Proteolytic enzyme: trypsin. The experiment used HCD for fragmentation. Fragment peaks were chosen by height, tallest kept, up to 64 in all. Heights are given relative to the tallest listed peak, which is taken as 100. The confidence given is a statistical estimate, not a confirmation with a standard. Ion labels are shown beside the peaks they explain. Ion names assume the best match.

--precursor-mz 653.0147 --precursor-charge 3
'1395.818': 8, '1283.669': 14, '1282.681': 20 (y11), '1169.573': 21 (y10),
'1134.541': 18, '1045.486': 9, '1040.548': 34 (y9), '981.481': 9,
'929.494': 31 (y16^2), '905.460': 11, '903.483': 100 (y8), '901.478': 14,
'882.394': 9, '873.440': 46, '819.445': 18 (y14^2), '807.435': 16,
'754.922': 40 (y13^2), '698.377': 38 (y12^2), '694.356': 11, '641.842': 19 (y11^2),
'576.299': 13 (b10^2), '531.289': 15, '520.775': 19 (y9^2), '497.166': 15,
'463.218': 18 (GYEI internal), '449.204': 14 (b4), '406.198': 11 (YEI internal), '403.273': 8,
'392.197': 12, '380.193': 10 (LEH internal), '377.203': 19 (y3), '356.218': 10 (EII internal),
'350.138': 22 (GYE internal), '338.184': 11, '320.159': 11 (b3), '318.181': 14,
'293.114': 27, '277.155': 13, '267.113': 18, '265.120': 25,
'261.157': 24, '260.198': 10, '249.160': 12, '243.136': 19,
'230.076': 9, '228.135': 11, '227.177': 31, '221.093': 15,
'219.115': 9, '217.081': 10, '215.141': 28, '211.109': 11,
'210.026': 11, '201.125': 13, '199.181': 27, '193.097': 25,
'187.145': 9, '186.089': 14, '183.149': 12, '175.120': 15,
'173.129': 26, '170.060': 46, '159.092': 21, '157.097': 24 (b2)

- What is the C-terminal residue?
  Lysine, K.

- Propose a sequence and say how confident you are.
  VGYEIILEHPTSLQTEK
ID confidence: 99%

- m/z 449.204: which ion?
  At m/z 449.204: b4, corresponding to the first 4 residues (VGYE), charge 1+.